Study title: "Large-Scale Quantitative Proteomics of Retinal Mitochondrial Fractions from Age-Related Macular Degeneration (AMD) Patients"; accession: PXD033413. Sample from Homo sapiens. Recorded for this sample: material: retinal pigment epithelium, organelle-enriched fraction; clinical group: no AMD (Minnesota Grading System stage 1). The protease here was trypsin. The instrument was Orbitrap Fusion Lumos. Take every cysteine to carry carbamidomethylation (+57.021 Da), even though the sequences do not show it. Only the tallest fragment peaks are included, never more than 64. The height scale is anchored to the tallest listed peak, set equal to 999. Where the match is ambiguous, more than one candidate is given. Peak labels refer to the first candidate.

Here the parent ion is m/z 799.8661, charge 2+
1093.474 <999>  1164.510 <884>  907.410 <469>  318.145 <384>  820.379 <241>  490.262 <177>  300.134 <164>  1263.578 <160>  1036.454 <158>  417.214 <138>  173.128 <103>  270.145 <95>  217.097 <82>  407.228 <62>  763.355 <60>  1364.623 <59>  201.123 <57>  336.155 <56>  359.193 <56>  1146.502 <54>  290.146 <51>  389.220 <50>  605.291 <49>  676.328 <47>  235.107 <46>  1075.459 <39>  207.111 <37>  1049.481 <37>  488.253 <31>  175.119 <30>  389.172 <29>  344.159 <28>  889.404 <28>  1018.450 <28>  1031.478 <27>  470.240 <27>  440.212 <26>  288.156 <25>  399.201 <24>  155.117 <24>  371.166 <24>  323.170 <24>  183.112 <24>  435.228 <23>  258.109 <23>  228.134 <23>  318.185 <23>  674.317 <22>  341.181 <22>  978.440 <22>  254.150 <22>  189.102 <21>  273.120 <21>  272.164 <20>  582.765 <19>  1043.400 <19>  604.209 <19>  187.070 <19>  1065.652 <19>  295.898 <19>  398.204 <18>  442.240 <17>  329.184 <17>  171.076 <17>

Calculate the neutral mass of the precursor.
In daltons, 1597.718, from (m/z − 1.00728) × 2.

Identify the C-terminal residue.
The residue is aspartate (D).

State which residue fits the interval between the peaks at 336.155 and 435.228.
Taking the difference yields 99.073, in agreement with valine (V), residue mass 99.068.

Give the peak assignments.
290.146 -> y2; 490.262 -> y4; 605.291 -> y5; 676.328 -> y6; 763.355 -> y7; 820.379 -> y8; 907.410 -> y9; 1036.454 -> y10; 1093.474 -> y11; 1164.510 -> y12; 582.765 -> y12++; 1263.578 -> y13; 1364.623 -> y14; 235.107 -> b2; 336.155 -> b3; 435.228 -> b4; 273.120 -> y2-NH3; 889.404 -> y9-H2O; 1018.450 -> y10-H2O; 1075.459 -> y11-H2O; 1146.502 -> y12-H2O; 217.097 -> b2-H2O; 318.145 -> b3-H2O; 417.214 -> b4-H2O; 488.253 -> b5-H2O; 674.317 -> b7-H2O; 207.111 -> a2; 407.228 -> a4; 173.128 -> internal TV-CO; 183.112 -> internal TV-H2O; 187.070 -> internal GE; 201.123 -> internal TV; 228.134 -> internal VAG; 258.109 -> internal AGE; 270.145 -> internal STV-H2O; 288.156 -> internal STV; 329.184 -> internal TVAG; 359.193 -> internal STVA

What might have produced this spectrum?
1. FSTVAGESGSADTVRD (99%)

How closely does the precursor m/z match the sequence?
theoretical_mz=799.8683; error=-2.7 ppm.

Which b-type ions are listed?
b2, b3 and b4.